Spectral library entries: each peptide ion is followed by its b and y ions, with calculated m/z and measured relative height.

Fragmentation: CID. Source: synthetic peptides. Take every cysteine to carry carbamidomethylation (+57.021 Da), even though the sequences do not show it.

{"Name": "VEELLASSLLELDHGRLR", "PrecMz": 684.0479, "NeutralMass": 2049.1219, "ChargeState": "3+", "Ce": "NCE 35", "productMz": [229.118, 288.203, 319.696, 358.161, 377.209, 471.245, 498.273, 554.815, 584.329, 611.357, 638.385, 654.873, 655.366, 698.389, 733.907, 742.398, 753.411, 790.449, 829.430, 846.991, 866.495, 881.970, 911.513, 938.512, 976.034, 1412.752], "i": [9, 2, 6, 8, 2, 9, 2, 5, 10, 4, 11, 7, 15, 22, 56, 3, 1, 45, 2, 28, 1, 3, 100, 3, 8, 1], "label": ["b2", "y2", "y5²⁺", "b3", "y6²⁺", "b4", "y8²⁺", "y9²⁺", "b5", "y10²⁺", "y5", "y11²⁺", "b6", "y12²⁺", "y13²⁺", "b7", "y6", "y14²⁺", "b8", "y15²⁺", "y7", "b16²⁺", "y16²⁺", "b17²⁺", "y17²⁺", "b13"]}

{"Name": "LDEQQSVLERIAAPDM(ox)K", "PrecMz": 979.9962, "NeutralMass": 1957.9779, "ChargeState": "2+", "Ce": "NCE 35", "productMz": [294.148, 409.175, 486.219, 506.228, 577.265, 614.278, 648.302, 737.390, 761.386, 775.912, 800.378, 801.419, 865.941, 906.943, 913.463, 917.487, 923.454, 1042.505, 1046.530, 1159.614, 1198.606, 1258.682, 1311.690, 1345.714, 1382.727, 1453.765, 1550.817, 1665.844], "i": [10, 2, 1, 45, 21, 1, 10, 1, 4, 2, 3, 10, 71, 2, 2, 8, 2, 2, 7, 12, 6, 2, 15, 6, 40, 100, 2, 53], "label": ["y2", "y3", "b4", "y4", "y5", "b5", "y6", "y13²⁺", "y7", "b14²⁺", "b7", "y14²⁺", "y15²⁺", "b16²⁺", "b8", "y8", "y16²⁺", "b9", "y9", "y10", "b10", "y11", "b11", "y12", "b12", "b13", "b14", "b15"]}

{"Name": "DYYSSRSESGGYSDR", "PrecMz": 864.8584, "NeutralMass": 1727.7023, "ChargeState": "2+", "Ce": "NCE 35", "productMz": [654.284, 725.813, 741.316, 772.326, 807.345, 957.391, 988.401, 1075.433, 1132.454, 1189.476, 1352.539, 1439.571, 1554.598], "i": [3, 2, 12, 3, 100, 9, 8, 2, 1, 1, 2, 5, 15], "label": ["y6", "y13²⁺", "y7", "b6", "y14²⁺", "y9", "b8", "b9", "b10", "b11", "b12", "b13", "b14"]}

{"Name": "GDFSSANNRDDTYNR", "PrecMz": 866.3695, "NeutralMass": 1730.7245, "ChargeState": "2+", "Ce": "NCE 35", "productMz": [452.225, 553.273, 619.779, 668.300, 706.811, 780.345, 783.327, 1064.439, 1179.466, 1443.577, 1557.620], "i": [1, 26, 1, 12, 2, 100, 2, 11, 24, 1, 2], "label": ["y3", "y4", "y10²⁺", "y5", "y12²⁺", "y13²⁺", "y6", "b10", "b11", "b13", "b14"]}